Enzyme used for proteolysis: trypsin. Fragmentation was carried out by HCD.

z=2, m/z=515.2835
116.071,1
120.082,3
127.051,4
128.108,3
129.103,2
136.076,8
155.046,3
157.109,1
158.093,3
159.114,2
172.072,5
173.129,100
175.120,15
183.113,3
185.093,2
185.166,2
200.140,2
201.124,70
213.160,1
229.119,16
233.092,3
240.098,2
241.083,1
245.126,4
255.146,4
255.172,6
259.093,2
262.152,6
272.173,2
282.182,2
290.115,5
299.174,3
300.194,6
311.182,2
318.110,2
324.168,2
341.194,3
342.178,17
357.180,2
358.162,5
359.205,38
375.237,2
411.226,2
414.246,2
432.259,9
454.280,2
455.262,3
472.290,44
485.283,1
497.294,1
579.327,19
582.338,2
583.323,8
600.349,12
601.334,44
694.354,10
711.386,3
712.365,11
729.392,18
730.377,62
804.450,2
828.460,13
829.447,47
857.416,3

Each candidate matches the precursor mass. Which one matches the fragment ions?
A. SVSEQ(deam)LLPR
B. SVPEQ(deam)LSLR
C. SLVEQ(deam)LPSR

Selected: C, SLVEQ(deam)LPSR. Per candidate, the matched b and y ions number 2 for A, 2 for B and 9 for C.

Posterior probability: 99%
Fragment ions:
157.109  y1-H2O
158.093  y1-NH3
173.129  a2
175.120  y1
183.113  b2-H2O
185.093  int PS
185.166  int LV-CO
201.124  b2
213.160  int LV
229.119  int VE
241.083  int EQ(deam)-H2O
245.126  y2-NH3
259.093  int EQ(deam)
262.152  y2
282.182  b3-H2O
300.194  b3
341.194  y3-H2O
342.178  y3-NH3
357.180  y6-NH3^2
358.162  int VEQ(deam)
359.205  y3
411.226  b4-H2O
454.280  y4-H2O
455.262  y4-NH3
472.290  y4
583.323  y5-H2O
601.334  y5
712.365  y6-H2O
730.377  y6
829.447  y7
Probable co-eluting peptide: GNYDFGISR, 2+, precursor 514.75. Ions: b2 172.072, y3 375.237, y4 432.259, y5 579.327, y6 694.354, y7 857.416